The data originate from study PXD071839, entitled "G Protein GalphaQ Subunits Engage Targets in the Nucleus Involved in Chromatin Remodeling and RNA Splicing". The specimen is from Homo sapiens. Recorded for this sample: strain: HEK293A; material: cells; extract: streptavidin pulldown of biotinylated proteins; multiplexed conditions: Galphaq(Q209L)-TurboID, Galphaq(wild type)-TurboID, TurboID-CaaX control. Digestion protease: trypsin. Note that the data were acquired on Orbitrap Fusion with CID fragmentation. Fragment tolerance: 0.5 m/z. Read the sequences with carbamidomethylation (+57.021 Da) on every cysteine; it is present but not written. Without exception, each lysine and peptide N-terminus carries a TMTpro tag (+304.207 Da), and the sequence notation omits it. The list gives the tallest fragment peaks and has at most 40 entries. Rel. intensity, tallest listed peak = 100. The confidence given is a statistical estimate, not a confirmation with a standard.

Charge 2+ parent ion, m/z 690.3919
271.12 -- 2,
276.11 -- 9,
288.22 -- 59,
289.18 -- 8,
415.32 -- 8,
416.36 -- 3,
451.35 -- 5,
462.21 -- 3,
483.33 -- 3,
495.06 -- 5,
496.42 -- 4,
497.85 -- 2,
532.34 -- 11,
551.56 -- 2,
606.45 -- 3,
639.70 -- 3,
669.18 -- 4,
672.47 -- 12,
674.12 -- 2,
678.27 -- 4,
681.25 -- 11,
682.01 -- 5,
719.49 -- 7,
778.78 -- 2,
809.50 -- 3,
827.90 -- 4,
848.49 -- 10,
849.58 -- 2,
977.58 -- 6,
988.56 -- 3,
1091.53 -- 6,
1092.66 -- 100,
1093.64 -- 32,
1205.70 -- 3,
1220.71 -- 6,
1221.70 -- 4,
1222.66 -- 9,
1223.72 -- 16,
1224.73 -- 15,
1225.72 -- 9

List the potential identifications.
STLLEEDIR (confident, 99%)

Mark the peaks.
* 271.12 = y2-NH3
* 288.22 = y2
* 532.34 = y4
* 606.45 = b3
* 681.25 = prec-H2O++
* 719.49 = b4
* 848.49 = b5
* 849.58 = b5 isotope
* 977.58 = b6
* 988.56 = y8
* 1092.66 = b7
* 1093.64 = b7 isotope
* 1205.70 = b8

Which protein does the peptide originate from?
Spermatogenesis-associated protein 2 (SPATA2, Q9UM82), residues 124 to 132.

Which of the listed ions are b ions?
b3, b4, b5, b6, b7 and b8.

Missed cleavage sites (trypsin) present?
The peptide contains none.